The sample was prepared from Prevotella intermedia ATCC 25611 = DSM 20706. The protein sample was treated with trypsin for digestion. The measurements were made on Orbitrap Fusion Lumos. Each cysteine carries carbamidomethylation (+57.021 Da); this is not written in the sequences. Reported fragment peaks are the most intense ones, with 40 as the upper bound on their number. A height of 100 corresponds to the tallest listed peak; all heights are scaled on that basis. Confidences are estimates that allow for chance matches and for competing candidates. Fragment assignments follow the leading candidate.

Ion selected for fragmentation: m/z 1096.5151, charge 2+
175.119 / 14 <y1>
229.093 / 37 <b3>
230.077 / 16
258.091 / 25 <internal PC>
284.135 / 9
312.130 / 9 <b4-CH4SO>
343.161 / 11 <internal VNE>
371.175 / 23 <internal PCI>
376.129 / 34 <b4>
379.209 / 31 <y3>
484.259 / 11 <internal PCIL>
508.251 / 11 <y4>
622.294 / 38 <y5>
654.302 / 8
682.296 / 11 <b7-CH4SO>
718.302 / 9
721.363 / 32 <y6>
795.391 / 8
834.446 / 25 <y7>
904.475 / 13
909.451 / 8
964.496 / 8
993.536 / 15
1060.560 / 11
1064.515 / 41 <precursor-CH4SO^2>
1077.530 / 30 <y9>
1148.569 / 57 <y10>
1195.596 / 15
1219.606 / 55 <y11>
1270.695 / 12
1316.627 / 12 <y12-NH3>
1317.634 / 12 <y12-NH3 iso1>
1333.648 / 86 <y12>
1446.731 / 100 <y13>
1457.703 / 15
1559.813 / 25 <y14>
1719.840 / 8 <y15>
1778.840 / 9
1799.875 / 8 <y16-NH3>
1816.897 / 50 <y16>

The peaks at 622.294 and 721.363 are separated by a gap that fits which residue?
Here the gap is 99.069, a match for valine (V) with its residue mass of 99.068.

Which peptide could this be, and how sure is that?
GGNM[Oxidation]PCILNAANEIVNEGFR
Assignment confidence: 0.99
Alternatives: none